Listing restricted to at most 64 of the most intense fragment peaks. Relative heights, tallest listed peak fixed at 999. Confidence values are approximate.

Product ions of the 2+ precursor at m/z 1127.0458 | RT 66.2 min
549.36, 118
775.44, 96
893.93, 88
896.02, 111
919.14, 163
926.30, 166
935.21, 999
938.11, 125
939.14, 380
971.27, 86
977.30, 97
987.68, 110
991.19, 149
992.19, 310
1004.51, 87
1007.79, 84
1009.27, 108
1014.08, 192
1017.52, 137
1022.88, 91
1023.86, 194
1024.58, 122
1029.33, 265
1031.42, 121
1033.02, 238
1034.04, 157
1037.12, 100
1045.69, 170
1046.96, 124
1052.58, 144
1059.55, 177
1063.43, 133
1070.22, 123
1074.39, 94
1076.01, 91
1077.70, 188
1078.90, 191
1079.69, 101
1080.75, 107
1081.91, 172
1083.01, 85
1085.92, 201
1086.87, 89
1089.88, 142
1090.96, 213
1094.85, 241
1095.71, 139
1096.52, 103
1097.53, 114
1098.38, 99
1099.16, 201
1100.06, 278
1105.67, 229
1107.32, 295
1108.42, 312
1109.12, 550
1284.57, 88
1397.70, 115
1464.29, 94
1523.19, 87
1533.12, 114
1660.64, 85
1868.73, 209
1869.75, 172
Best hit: ATVIPNFNTTM[+15.9949]QGSLLGDDSR, 0.90
Mods: oxidation on M11
Formula: C94H153N27O35S
Calculated mass: 2252.0743 Da
Matched intensity: 20%
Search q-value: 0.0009
Observed mass: 2252.077 Da
Interpreted peaks:
549.36  y5
775.44  y7
919.14  y9
935.21  y17++
1029.33  y10-H2O
1059.55  b10
1868.73  y17
1869.75  y17 iso1

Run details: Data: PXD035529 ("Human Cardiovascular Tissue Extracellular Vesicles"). Proteolysis: trypsin. Fragment spectra were generated by CID and measured on Orbitrap Fusion Lumos. Fragment masses are of low resolution, good to about 0.5 m/z.